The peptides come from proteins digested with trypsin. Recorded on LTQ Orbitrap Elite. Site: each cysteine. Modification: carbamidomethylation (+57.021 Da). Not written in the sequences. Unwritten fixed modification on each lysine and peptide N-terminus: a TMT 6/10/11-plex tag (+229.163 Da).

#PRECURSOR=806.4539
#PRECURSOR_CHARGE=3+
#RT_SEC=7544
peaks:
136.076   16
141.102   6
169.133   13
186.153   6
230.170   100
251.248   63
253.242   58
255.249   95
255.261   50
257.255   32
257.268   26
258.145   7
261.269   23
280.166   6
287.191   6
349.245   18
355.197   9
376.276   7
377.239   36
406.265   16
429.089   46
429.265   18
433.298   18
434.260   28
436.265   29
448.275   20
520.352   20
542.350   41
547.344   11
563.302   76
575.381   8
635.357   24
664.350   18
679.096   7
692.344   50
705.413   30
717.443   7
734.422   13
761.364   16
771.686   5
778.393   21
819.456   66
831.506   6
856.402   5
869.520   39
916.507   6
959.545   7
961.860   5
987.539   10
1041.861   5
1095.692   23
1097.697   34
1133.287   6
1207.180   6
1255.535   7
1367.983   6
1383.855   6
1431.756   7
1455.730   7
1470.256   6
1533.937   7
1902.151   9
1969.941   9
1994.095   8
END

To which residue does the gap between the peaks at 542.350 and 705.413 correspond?
With a residue mass of 163.063, tyrosine (Y) matches the gap of 163.063.

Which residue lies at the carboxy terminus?
Lysine, written K.

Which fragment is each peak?
376.276 y1
433.298 y2
635.357 y4
734.422 y5
429.265 b2
542.350 b3
705.413 b4
819.456 b5
916.507 b6
987.539 b7
959.545 a7
136.076 immonium Y
230.170 cleaved tag

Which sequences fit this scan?
AQIYNPAPVTGLTQVSDGK, probability 0.99